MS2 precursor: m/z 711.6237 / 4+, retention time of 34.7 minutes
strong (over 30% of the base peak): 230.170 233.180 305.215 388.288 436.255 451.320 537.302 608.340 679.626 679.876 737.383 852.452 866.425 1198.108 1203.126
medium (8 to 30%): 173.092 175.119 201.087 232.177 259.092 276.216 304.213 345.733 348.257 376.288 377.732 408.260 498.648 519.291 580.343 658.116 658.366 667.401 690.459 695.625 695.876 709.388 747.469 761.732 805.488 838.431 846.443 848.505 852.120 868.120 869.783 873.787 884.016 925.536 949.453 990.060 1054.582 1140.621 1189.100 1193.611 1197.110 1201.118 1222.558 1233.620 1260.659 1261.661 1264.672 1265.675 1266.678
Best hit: [TMTpro]-MTAEEM[Oxidation]ASDELK[TMTpro]EM[Oxidation]RK[TMTpro]
Reliability: 99%
Formula: C100[13C]21H206N24[15N]6O40S3; Monoisotopic mass: 2842.4696 Da; Precursor neutral mass: 2842.466 Da; Order not fixed by the main ion series: M6-E13
Peak identities: y2 2+ at 304.213 | cleaved tag at 305.215 | y3-CH4SO 2+ at 345.733 | y3 2+ at 377.732 | a1 at 408.260 | b1 at 436.255 | y1 at 451.320 | b2-H2O at 519.291 | b2 at 537.302 | a3 at 580.343 | b3 at 608.340 | y3-CH4SO at 690.459 | prec-CH4SO 4+ at 695.625 | prec-CH4SO 4+ isotope at 695.876 | a4 at 709.388 | b4 at 737.383 | a5 at 838.431 | b5 at 866.425 | b9-CH4SO at 1222.558

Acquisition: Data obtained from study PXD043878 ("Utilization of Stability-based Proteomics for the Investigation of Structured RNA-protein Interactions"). The sample is from Homo sapiens. Recorded for this sample: strain: LNCaP; material: nuclear lysate. The peptides come from proteins digested with trypsin. Recorded with HCD fragmentation (instrument: Orbitrap Exploris 480).